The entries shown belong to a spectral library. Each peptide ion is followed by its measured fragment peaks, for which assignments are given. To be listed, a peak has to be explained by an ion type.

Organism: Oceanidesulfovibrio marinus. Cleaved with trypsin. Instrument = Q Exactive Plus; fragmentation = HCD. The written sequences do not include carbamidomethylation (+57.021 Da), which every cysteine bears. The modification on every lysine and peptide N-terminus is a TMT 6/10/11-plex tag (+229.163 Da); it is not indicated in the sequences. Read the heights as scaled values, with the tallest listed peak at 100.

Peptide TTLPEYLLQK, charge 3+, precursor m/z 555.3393
136.076 50% (Y immonium)
230.170 30% (whole tag)
244.157 4% (y2-NH3²⁺)
376.275 100% (y1)
487.307 9% (y2-NH3)
504.334 31% (y2)
545.349 17% (b3)
617.417 18% (y3)
730.500 3% (y4)
771.444 29% (b5)
934.508 17% (b6)
1047.594 5% (b7)
Match probability: 99%

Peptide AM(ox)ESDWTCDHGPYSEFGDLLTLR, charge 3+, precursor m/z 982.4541
110.071 53% (H immonium)
175.119 40% (y1)
230.170 33% (whole tag)
288.202 15% (y2)
301.206 9% (b1)
389.249 9% (y3)
615.417 44% (y5)
715.346 14% (b5-CH4SO)
739.796 21% (b10²⁺)
768.306 24% (b11²⁺)
779.343 20% (b5)
787.466 12% (y7)
802.907 22% (y14²⁺)
934.531 19% (y8)
961.113 100% (prec-CH4SO³⁺)
976.436 15% (prec-H2O³⁺)
1063.578 9% (y9)
1083.997 12% (y18²⁺)
1150.606 13% (y10)
1165.958 11% (b18²⁺)
1277.531 14% (b9-CH4SO)
1341.526 16% (b9)
1410.724 33% (y12)
1467.746 36% (y13)
Match probability: 90%

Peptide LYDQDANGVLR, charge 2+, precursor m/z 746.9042
112.087 7% (R-NH3 immonium)
136.076 7% (Y immonium)
158.092 11% (y1-NH3)
175.119 83% (y1)
230.170 100% (whole tag)
271.176 24% (y2-NH3)
288.202 7% (y2)
315.258 29% (a1)
343.253 59% (b1)
444.292 28% (y4)
506.316 17% (b2)
621.344 83% (b3)
629.372 84% (y6)
737.899 18% (prec-H2O²⁺)
738.391 30% (prec-NH3²⁺)
744.399 7% (y7)
749.405 9% (b4)
855.432 8% (y8-NH3)
864.429 57% (b5)
872.459 44% (y8)
935.469 9% (b6)
987.485 14% (y9)
1106.528 14% (b8)
1150.548 29% (y10)
1205.599 12% (b9)
1318.680 10% (b10)
Match probability: 99%